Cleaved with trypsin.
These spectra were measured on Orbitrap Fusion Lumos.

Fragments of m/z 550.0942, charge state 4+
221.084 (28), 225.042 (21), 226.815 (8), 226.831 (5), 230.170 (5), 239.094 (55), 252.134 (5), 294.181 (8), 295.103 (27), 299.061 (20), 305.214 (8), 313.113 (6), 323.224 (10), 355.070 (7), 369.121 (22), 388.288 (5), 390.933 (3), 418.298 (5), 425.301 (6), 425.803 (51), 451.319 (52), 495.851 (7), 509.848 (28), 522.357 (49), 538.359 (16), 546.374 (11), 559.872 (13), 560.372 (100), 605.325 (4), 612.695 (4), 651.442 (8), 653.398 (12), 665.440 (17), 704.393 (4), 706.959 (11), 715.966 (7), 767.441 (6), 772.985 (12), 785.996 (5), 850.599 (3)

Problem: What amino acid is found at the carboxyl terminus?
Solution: The residue is lysine (K).

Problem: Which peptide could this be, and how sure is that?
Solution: (tmtpro)-LK(tmtpro)PATPLTNMAK(tmtpro) [almost certain, 99%]

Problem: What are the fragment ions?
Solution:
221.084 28 unassigned
225.042 21 unassigned
226.815 8 unassigned
226.831 5 unassigned
230.170 5 unassigned
239.094 55 unassigned
252.134 5 unassigned
294.181 8 unassigned
295.103 27 unassigned
299.061 20 unassigned
305.214 8 whole tag
313.113 6 unassigned
323.224 10 unassigned
355.070 7 unassigned
369.121 22 unassigned
388.288 5 unassigned
390.933 3 unassigned
418.298 5 b1
425.301 6 unassigned
425.803 51 b2++
451.319 52 y1
495.851 7 unassigned
509.848 28 b4++
522.357 49 y2
538.359 16 unassigned
546.374 11 unassigned
559.872 13 unassigned
560.372 100 b5++
605.325 4 unassigned
612.695 4 unassigned
651.442 8 unassigned
653.398 12 y3
665.440 17 b7++
704.393 4 unassigned
706.959 11 b8-H2O++
715.966 7 b8++
767.441 6 y4
772.985 12 b9++
785.996 5 unassigned
850.599 3 b2